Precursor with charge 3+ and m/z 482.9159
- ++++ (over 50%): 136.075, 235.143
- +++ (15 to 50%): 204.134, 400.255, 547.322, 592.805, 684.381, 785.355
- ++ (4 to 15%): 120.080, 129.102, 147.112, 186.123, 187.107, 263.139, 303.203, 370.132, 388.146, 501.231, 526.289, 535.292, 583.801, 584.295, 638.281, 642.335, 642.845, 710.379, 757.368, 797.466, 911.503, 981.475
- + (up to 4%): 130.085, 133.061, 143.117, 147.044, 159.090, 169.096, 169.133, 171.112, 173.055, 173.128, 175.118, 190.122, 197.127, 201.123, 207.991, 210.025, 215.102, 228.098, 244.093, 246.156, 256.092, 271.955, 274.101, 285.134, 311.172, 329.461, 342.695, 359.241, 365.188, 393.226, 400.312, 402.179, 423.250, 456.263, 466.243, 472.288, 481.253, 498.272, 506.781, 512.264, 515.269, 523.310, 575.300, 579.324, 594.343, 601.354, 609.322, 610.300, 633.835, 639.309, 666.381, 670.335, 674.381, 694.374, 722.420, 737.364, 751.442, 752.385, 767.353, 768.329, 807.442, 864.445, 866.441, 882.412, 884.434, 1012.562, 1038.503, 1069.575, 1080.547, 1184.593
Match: YVDGTNIHFPVGK
Chance of being right: 99%
Modifications: none; Theoretical neutral mass: 1445.7303 Da; Precursor error: -3.1 ppm; Explained intensity: 72%; Bonds covered: 12 of 12; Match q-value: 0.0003; Neutral mass: 1445.726 Da
Peak labels:
120.080	imm F
129.102	y1-H2O
130.085	y1-NH3
136.075	imm Y
147.112	y1
169.133	int(PV-CO)
173.055	int(DG)
186.123	y2-H2O
187.107	y2-NH3
197.127	int(PV)
204.134	y2
215.102	int(VD)
235.143	a2
256.092	int(DGT-H2O)
263.139	b2
274.101	int(DGT)
285.134	int(HF)
303.203	y3
342.695	y6^2
388.146	int(DGTN)
400.255	y4
456.263	y8^2
466.243	int(TNIH)
481.253	int(HFPV)
498.272	y9-NH3^2
506.781	y9^2
512.264	int(NIHF)
526.289	y10-H2O^2
535.292	y10^2
547.322	y5
583.801	y11-H2O^2
584.295	y11-NH3^2
592.805	y11^2
642.335	y12^2
684.381	y6
797.466	y7
882.412	b8-H2O
911.503	y8
1012.562	y9
1069.575	y10
1184.593	y11

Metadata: The protease here was trypsin. Recorded with HCD fragmentation (instrument: LTQ Orbitrap Elite).